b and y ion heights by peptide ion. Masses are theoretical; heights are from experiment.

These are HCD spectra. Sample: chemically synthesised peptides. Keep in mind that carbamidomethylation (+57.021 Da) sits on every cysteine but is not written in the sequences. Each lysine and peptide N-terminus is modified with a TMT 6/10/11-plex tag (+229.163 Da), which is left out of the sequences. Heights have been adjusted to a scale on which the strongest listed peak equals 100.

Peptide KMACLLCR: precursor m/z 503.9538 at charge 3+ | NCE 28
175.119 [48] y1
294.218 [28] b1^2
335.150 [7] y2
359.738 [19] b2^2
395.257 [38] b3^2
475.272 [52] b4^2
531.814 [80] b5^2
561.318 [12] y4
588.356 [100] b6^2
668.371 [46] b7^2
721.348 [8] y5
792.385 [12] y6
923.426 [11] y7

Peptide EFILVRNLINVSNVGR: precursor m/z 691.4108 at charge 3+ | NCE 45
175.119 [64] y1
232.140 [14] y2
359.213 [47] b1
445.252 [8] y4
494.313 [10] b6^2
506.281 [75] b2
532.284 [22] y5
551.335 [21] b7^2
607.877 [24] b8^2
619.365 [100] b3
621.357 [5] y11^2
631.352 [17] y6
664.419 [17] b9^2
670.891 [2] y12^2
721.440 [46] b10^2
732.449 [85] b4
745.395 [41] y7
770.974 [6] b11^2
783.976 [3] y14^2
814.490 [7] b12^2
831.518 [25] b5
857.510 [12] y15^2
858.479 [30] y8
871.512 [6] b13^2
949.557 [4] b15^2
971.563 [23] y9
1085.606 [30] y10
1441.873 [3] b10

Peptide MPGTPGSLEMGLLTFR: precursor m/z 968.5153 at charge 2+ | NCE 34
175.119 [7] y1
322.187 [2] y2
361.211 [100] b1
423.235 [3] y3
458.263 [2] b2
515.285 [5] b3
536.319 [3] y4
616.333 [22] b4
649.403 [1] y5
660.853 [10] y12^2
706.425 [4] y6
711.376 [1] y13^2
788.414 [12] y15^2
837.465 [11] y7
857.439 [2] b7
966.508 [4] y8
970.523 [2] b8
1079.592 [2] y9
1099.566 [4] b9
1166.624 [2] y10
1223.645 [3] y11
1230.606 [2] b10
1287.627 [2] b11
1320.698 [25] y12
1400.712 [1] b12
1421.746 [2] y13
1478.767 [3] y14
1513.796 [2] b13
1575.820 [40] y15

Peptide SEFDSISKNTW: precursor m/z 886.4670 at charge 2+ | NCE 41
205.097 [2] y1
306.145 [1] y2
317.202 [24] b1
446.245 [43] b2
593.313 [14] b3
676.877 [8] b8^2
708.340 [100] b4
733.898 [13] b9^2
777.446 [6] y4
784.422 [4] b10^2
795.372 [51] b5
864.478 [23] y5
908.456 [21] b6
995.488 [12] b7
1064.594 [15] y7
1179.621 [5] y8
1326.689 [4] y9
1455.732 [1] y10

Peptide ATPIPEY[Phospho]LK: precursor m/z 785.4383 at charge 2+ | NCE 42
301.207 [100] b1
376.276 [63] y1
402.255 [94] b2
479.746 [14] y5^2
489.360 [24] y2
499.308 [7] b3
612.392 [40] b4
732.389 [15] y3
838.487 [6] b6
861.432 [3] y4
958.485 [60] y5
1071.569 [3] y6
1081.517 [1] b7
1168.622 [8] y7

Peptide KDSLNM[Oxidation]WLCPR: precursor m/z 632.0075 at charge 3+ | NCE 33
175.119 [11] y1
272.172 [11] y2
294.218 [7] b1^2
351.731 [100] b2^2
395.247 [26] b3^2
432.202 [7] y3
451.789 [19] b4^2
508.811 [37] b5^2
545.286 [11] y4
582.328 [22] b6^2
675.368 [15] b7^2
731.366 [19] y5
731.910 [11] b8^2
811.925 [7] b9^2
860.452 [4] b10^2
1192.560 [4] y9

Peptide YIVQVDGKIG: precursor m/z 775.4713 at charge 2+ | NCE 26
393.234 [41] b1
506.318 [46] b2
603.403 [96] y4
605.386 [40] b3
681.413 [54] b8^2
718.430 [29] y5
733.445 [30] b4
737.955 [100] b9^2
817.498 [25] y6
832.513 [25] b5
945.557 [48] y7
947.540 [89] b6
1004.561 [8] b7
1044.625 [54] y8
1157.709 [38] y9

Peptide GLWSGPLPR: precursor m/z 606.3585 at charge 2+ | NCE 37
175.119 [23] y1
272.172 [30] y2
287.192 [29] b1
400.276 [41] b2
482.309 [5] y4
539.330 [14] y5
586.355 [21] b3
626.362 [32] y6
673.387 [20] b4
730.409 [100] b5
812.441 [32] y7
827.461 [9] b6
925.525 [11] y8
940.545 [41] b7

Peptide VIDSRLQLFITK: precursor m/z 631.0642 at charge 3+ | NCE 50
329.239 [90] b1
376.276 [49] y1
400.745 [12] b5^2
442.323 [38] b2
457.287 [12] b6^2
477.323 [57] y2
521.316 [11] b7^2
557.350 [100] b3
577.858 [3] b8^2
590.407 [22] y3
644.382 [19] b4
651.393 [2] b9^2
667.922 [4] y9^2
737.476 [18] y4
758.458 [7] b11^2
800.483 [3] b5
850.560 [7] y5
913.567 [8] b6

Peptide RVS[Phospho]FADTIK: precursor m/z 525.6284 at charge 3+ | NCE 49
193.639 [65] b1^2
243.174 [5] b2^2
326.673 [2] b3^2
376.276 [100] y1
386.271 [21] b1
485.340 [9] b2
489.360 [27] y2
590.407 [22] y3
705.434 [7] y4
776.472 [4] y5